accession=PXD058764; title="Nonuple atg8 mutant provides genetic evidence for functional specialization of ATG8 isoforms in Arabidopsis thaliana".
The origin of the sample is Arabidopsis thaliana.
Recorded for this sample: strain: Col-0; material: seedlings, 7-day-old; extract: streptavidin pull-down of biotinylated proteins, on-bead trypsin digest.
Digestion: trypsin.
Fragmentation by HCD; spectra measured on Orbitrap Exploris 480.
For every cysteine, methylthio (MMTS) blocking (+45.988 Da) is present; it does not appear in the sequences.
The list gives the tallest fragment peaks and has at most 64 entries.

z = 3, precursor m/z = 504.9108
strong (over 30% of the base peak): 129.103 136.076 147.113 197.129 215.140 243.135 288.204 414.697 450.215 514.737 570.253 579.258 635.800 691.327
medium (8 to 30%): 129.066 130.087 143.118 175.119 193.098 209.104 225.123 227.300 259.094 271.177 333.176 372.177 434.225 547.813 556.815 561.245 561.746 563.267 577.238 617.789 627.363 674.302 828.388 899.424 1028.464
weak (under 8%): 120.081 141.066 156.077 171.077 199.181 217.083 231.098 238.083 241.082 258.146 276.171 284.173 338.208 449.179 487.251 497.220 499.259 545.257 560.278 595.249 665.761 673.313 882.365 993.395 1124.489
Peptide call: ELLEEAHQETGEK
Reliability: 99%
Modified residues: none | Monoisotopic mass: 1511.7104 Da | Error: +0.1 ppm | Explained intensity: 64% | Bonds covered: 10 of 12 | Measured neutral mass: 1511.711 Da | Residues the ladder does not order: E1-L2, G11-E12
Peak assignments: 129.103 = y(1)-H2O, 130.087 = y(1)-NH3, 147.113 = y(1), 209.104 = y(4)-NH3++, 215.140 = a(2), 225.123 = b(2)-H2O, 231.098 = internal ET, 241.082 = internal EE-H2O, 243.135 = b(2), 258.146 = y(2)-H2O, 259.094 = internal EE, 333.176 = y(3), 338.208 = b(3)-H2O, 372.177 = internal LEE, 414.697 = y(7)++, 434.225 = y(4), 450.215 = y(8)++, 514.737 = y(9)++, 545.257 = y(5)-H2O, 563.267 = y(5), 570.253 = y(10)-H2O++, 579.258 = y(10)++, 635.800 = y(11)++, 673.313 = y(6)-H2O, 674.302 = y(6)-NH3, 691.327 = y(6), 828.388 = y(7), 899.424 = y(8), 1028.464 = y(9)